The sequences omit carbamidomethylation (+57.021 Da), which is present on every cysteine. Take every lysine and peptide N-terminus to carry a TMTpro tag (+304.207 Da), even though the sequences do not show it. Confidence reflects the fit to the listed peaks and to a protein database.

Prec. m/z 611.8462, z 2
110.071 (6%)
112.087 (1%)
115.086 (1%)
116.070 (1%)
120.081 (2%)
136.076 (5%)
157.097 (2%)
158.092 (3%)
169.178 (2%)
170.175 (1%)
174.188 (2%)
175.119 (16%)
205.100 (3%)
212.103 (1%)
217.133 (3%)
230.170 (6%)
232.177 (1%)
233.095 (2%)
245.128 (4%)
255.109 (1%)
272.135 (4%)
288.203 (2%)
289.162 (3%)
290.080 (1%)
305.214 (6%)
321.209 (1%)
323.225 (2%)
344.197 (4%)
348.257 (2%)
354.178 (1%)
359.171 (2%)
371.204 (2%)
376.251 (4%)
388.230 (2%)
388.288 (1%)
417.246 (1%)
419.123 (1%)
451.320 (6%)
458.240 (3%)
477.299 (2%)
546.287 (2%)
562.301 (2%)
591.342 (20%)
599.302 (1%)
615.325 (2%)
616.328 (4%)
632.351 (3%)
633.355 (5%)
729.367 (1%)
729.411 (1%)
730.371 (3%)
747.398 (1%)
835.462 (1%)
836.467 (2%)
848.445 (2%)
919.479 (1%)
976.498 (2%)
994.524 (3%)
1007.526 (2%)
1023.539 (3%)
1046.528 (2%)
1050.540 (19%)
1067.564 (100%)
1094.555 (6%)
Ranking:
1. ATNPFVNR (99%)
Formula: C48[13C]7H88N14[15N]2O15
Bond coverage: 6 of 7
Protein match: Reticulon-4 (Rtn4, Q99P72)
Position in protein: 264-271
Taxon: Mus musculus
Residues the ladder does not order: P4-F5
Interpreted peaks: 112.087 = imm R-NH3; 120.081 = imm F; 158.092 = y1-NH3; 175.119 = y1; 272.135 = y2-NH3; 289.162 = y2; 305.214 = tag ion; 344.197 = internal PFV; 348.257 = a1; 359.171 = internal NPF; 371.204 = y3-NH3; 376.251 = b1; 388.230 = y3; 458.240 = internal NPFV; 477.299 = b2; 591.342 = b3; 615.325 = y5-NH3; 632.351 = y5; 729.367 = y6-NH3; 835.462 = b5

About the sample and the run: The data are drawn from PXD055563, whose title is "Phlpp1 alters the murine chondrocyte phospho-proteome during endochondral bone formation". Organism: Mus musculus. The sample: material: chondrocytes; extract: total protein (unenriched); fraction: 08. The peptides result from digestion with trypsin. Acquisition instrument: Orbitrap Fusion Lumos.